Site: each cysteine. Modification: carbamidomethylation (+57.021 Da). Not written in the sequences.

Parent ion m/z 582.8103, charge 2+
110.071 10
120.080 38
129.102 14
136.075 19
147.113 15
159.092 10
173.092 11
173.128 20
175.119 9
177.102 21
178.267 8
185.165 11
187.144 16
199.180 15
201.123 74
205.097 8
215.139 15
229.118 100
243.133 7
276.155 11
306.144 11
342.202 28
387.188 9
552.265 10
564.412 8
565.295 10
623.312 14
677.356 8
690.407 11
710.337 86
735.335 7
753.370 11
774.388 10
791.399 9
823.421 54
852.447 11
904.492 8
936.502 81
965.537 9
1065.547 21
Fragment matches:
120.080 → imm. F
129.102 → y1-18
147.113 → y1
201.123 → a2
215.139 → EL-28 internal
229.118 → b2
243.133 → EL internal
276.155 → y2
306.144 → SAF internal
342.202 → b3
387.188 → y3-18
552.265 → y4
710.337 → y6
823.421 → y7
936.502 → y8
1065.547 → y9
Suggested sequence: VELISAFEEK
Conf.: 0.99
Next best: none
Modifications: none | Chemical formula: C53H85N11O18 | Calculated monoisotopic mass: 1163.6074 Da | Explained intensity: 68% | Backbone bonds with an ion: 7 of 9 | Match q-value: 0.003 | Neutral mass: 1163.606 Da

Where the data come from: Peptides were produced with trypsin as the protease. Instrument: LTQ Orbitrap, HCD.